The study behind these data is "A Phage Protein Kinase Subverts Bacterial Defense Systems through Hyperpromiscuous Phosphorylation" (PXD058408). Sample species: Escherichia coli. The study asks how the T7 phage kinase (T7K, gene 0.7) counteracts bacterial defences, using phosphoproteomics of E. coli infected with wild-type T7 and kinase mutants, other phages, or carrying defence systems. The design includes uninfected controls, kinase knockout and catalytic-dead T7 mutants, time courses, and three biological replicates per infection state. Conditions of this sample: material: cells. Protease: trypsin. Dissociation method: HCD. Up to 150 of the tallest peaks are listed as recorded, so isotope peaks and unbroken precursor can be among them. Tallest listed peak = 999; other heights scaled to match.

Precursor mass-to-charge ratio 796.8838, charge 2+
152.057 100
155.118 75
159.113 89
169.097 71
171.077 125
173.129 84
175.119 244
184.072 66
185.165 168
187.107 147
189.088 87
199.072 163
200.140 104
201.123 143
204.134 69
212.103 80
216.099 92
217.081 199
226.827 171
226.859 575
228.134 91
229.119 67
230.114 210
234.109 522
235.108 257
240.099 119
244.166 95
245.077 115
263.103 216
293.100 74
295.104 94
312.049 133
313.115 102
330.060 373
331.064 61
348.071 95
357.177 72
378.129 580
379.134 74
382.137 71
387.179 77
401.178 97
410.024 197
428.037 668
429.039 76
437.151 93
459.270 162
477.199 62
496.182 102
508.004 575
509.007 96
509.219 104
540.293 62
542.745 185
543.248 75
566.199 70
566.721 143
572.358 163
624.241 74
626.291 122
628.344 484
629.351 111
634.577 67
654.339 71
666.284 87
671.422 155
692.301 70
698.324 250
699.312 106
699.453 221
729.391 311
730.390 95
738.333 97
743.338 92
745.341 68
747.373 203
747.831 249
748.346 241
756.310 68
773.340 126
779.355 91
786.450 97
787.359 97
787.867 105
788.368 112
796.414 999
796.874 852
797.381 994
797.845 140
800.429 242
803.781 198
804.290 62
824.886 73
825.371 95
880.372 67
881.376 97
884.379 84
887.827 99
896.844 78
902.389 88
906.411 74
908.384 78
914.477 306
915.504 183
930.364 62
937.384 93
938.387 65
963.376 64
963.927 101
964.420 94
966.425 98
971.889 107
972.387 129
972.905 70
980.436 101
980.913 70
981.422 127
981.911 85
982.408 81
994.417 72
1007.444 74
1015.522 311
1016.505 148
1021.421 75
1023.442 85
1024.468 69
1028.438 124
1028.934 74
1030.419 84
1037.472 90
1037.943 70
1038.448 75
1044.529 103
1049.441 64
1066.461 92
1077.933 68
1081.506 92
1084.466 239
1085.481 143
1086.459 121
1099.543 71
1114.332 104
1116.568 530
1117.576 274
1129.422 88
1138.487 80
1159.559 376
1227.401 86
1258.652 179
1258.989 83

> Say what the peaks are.
y1 +R = 175.12 | y5 = 628.34 | y6 +T = 729.39 | y7 +A = 800.43 | y8 +N = 914.48 | y9 +T = 1015.52 | y10 +T = 1116.57 | b2 +DF = 263.10 | b3 +D = 378.13 | b4 +V = 477.20 | y10-17 = 1099.54 | a2 = 235.11 | parent-17^2+ = 788.37 | int. EQV = 357.18 | b3 isotope = 379.13 | y5 isotope = 629.35 | y6 isotope = 730.39 | y10 isotope = 1117.58

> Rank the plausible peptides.
DFDVTTNATPEQVR (0.99)

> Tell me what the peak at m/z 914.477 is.
Ion: y8. m/z: 914.477. Corresponds to the last 8 residues (NATPEQVR), charge 1+.

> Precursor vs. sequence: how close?
With a calculated m/z of 796.8812, the error comes to +3.3 ppm.

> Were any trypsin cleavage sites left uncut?
Zero.